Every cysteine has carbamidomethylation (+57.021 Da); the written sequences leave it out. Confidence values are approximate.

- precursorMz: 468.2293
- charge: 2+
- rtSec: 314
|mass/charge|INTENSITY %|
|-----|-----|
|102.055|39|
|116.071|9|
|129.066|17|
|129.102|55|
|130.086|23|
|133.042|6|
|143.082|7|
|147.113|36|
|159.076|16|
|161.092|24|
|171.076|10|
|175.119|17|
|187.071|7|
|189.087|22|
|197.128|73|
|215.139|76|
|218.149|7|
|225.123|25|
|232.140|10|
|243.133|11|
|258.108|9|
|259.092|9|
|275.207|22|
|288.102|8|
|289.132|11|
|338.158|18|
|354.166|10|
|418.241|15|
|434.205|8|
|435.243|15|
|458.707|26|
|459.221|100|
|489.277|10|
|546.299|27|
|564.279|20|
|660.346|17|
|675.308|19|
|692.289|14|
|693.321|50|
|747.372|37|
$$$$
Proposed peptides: {"TSSNGASVGR": "secure, 99%"}
PTMs: none; Chemical formula: C35H62N14O16; Explained intensity: 32%; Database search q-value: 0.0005; Protein: AAA+ ATPase domain-containing protein (AXG93_312s1050, A0A176W931); Position in protein: 227-236; Protein's organism: Marchantia polymorpha; Neutral mass: 934.444 Da
Matched peaks:
* 161.092 = a2
* 171.076 = b2-H2O
* 175.119 = y1
* 189.087 = b2
* 232.140 = y2
* 258.108 = b3-H2O
* 418.241 = y4
* 459.221 = p-H2O++
* 489.277 = y5
* 546.299 = y6
* 660.346 = y7
* 747.372 = y8

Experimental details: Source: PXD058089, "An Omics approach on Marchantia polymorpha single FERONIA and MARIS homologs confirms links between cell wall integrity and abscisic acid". Origin (species): Marchantia polymorpha. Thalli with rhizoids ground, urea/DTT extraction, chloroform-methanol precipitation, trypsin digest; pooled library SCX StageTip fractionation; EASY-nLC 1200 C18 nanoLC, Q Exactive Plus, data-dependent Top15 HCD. The sample: run type: fraction series; material: thallus with rhizoids; pooled conditions: Tak-1, Tak-2, Mpfer-1, Mpmri-1; extract: strong cation exchange fractionation; fraction: SCX fraction 5. The proteins had been digested by trypsin. Acquisition details: instrument Q Exactive Plus, fragmentation HCD.